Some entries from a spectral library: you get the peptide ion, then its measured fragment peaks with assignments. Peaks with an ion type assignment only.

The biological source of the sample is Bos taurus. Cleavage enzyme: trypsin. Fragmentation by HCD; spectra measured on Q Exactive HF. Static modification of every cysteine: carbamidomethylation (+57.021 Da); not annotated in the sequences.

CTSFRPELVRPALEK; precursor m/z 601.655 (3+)
(129.102 344) = y1-H2O
(130.087 344) = y1-NH3
(133.043 281) = a1
(147.113 599) = y1
(234.091 315) = a2
(258.145 218) = y2-H2O
(262.086 142) = b2
(342.204 136) = int(ELV)
(595.651 164) = p-H2O 3+
(595.983 249) = p-NH3 3+
(623.820 125) = b10 2+
(727.927 164) = y12 2+
(762.930 246) = y13-NH3 2+
(764.409 403) = b13 2+
(771.442 907) = y13 2+
(812.962 117) = y14-H2O 2+
(813.456 165) = y14-NH3 2+
(820.422 136) = b14-NH3 2+
(821.965 534) = y14 2+
(828.928 1000) = b14 2+
(1151.672 166) = y10
Posterior probability: 0.99

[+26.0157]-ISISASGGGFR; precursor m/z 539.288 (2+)
(112.112 139) = a1
(120.080 91) = immonium F
(175.119 399) = y1
(199.144 631) = a2
(209.128 470) = b2-H2O
(227.139 590) = b2
(493.254 121) = y5
(580.283 289) = y6
(651.317 285) = y7
(738.348 1000) = y8
(851.435 615) = y9
(938.468 102) = y10
Posterior probability: 0.85